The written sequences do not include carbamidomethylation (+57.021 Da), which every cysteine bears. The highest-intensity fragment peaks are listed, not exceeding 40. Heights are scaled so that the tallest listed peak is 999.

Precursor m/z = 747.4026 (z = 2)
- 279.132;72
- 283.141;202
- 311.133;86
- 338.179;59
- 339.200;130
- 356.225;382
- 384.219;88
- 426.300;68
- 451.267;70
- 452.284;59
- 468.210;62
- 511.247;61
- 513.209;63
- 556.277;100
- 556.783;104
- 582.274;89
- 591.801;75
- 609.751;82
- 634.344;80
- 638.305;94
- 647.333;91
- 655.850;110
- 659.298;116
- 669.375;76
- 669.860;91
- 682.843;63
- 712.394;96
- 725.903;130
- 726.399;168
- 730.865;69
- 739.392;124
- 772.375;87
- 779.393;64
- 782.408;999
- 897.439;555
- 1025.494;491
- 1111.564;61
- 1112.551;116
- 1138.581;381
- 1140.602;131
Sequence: LAK(+43.01)LQDPFSLYR
Confidence in the match: 85%
Modified residues: carbamylation on K3; Chemical formula: C69H108N18O19; Bond coverage: 6 of 11; Order taken from the database: L1-K3, P7-S9, Y11-R12
Matched peaks: 338.179 y2 | 339.200 b3-NH3 | 356.225 b3 | 451.267 y3 | 452.284 b4-NH3 | 511.247 internal FSLY | 712.394 b6 | 782.408 y6 | 897.439 y7 | 1025.494 y8 | 1138.581 y9

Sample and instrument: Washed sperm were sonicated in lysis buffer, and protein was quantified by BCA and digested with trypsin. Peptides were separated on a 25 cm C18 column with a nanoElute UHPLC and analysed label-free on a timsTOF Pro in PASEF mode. Proteins were subjected to digestion with trypsin. The peptides were measured on timsTOF Pro.